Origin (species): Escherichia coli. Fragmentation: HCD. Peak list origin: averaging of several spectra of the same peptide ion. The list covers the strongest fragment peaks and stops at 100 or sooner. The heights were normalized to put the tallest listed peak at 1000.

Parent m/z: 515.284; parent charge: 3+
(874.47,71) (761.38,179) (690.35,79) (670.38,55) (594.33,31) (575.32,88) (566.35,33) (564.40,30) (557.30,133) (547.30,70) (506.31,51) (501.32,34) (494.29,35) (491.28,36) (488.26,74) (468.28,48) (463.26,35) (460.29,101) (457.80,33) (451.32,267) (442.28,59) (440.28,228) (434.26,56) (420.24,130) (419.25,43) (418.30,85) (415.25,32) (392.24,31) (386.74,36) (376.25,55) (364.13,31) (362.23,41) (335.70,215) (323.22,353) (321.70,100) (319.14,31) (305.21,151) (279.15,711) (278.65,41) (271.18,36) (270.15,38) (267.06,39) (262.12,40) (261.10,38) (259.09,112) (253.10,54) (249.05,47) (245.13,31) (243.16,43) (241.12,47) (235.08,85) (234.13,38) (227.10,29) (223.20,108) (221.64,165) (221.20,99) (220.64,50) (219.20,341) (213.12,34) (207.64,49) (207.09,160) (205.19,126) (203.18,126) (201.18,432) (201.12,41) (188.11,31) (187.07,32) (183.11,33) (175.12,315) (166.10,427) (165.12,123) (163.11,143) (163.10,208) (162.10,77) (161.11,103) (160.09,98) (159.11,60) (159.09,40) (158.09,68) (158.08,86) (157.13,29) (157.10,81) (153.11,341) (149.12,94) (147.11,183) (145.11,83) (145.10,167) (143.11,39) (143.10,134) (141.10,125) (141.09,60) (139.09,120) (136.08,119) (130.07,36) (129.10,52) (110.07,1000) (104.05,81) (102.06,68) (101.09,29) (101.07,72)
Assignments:
110.07 immonium H
158.09 y1-NH3
175.12 y1
221.64 b1^2+
270.15 b2-H2O^2+
271.18 y2-NH3
279.15 b2^2+
305.21 whole tag
335.70 b3^2+
392.24 b4^2+
442.28 b1
460.29 y4
494.29 y9^2+
557.30 b2
575.32 y5
670.38 b3
690.35 y6
761.38 y7
874.47 y8
Top candidate: (itraq8)-HDLLADDTALR (very strong)
Chemical formula: C59[13C]7H110N19[15N]O22 | Cleavages seen: 8 of 10 | From protein: Putative NAD(P)-binding protein YbjT (ybjT, P75822) | Order not fixed by the main ion series: T8-L10